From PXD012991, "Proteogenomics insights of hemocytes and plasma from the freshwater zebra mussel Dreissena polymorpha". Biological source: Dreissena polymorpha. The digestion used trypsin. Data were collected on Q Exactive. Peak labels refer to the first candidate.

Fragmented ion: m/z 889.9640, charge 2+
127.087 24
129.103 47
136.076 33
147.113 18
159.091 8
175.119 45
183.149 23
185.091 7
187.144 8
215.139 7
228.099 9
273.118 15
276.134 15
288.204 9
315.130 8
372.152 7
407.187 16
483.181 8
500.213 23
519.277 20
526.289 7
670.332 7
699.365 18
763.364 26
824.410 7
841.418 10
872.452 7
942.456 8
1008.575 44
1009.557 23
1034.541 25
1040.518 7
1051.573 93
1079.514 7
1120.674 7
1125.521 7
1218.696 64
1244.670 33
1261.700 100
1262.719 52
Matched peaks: 175.119 is y(1), 670.332 is y(5), 1051.573 is y(8), 526.289 is y(8)²⁺, 1261.700 is y(10), 824.410 is y(6)-NH3, 1034.541 is y(8)-NH3, 1244.670 is y(10)-NH3, 228.099 is b(3)-H2O, 315.130 is b(4)-H2O, 372.152 is b(5)-H2O, 500.213 is b(6)-H2O, 273.118 is internal SGQ, 136.076 is Imm-Y
Possible sequences:
1) SGTSGQPIPLK(+43.01)ANYFR: tentative
Measured neutral mass: 1777.913 Da